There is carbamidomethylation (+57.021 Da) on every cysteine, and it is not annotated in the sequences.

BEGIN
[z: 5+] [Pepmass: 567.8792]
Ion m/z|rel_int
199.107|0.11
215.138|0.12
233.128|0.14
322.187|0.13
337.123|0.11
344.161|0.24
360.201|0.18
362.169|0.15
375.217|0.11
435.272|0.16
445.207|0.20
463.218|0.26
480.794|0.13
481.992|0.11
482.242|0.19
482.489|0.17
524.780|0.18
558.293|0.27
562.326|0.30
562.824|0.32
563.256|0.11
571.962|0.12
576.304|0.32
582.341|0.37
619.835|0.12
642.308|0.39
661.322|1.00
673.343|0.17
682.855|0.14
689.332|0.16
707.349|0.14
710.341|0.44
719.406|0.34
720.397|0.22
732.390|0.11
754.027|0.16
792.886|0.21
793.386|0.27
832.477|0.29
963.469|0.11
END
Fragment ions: 322.187 is y2+; 435.272 is y3+; 582.341 is y4+; 719.406 is y5+; 360.201 is y5++; 832.477 is y6+; 480.794 is y7++; 562.326 is y8++; 375.217 is y8+++; 619.835 is y9++; 792.886 is y12++; 642.308 is y15+++; 661.322 is y16+++; 710.341 is y17+++; 754.027 is y18+++; 199.107 is b2+; 362.169 is b3+; 463.218 is b4+; 576.304 is b5+; 707.349 is b6+; 344.161 is b3-H2O+; 445.207 is b4-H2O+; 558.293 is b5-H2O+; 689.332 is b6-H2O+; 215.138 is int(TI); 562.824 is y8++ isotope; 720.397 is y5+ isotope; 793.386 is y12++ isotope
Best hit: TPYTIMFGPDKCGEDYKLHFIFR (99%)
Mods: only the fixed ones
Chemical formula: C132H191N31O35S2
Theoretical neutral mass: 2834.3560 Da
Precursor error: +1.3 ppm
Matched intensity: 81%
Protein: Calnexin (CANX, P27824)
Position in protein: 183-205
Stretches of unproven order: T1-P2, P9-K11, C12-E14, F22-R23

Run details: Sample source (organism): Homo sapiens. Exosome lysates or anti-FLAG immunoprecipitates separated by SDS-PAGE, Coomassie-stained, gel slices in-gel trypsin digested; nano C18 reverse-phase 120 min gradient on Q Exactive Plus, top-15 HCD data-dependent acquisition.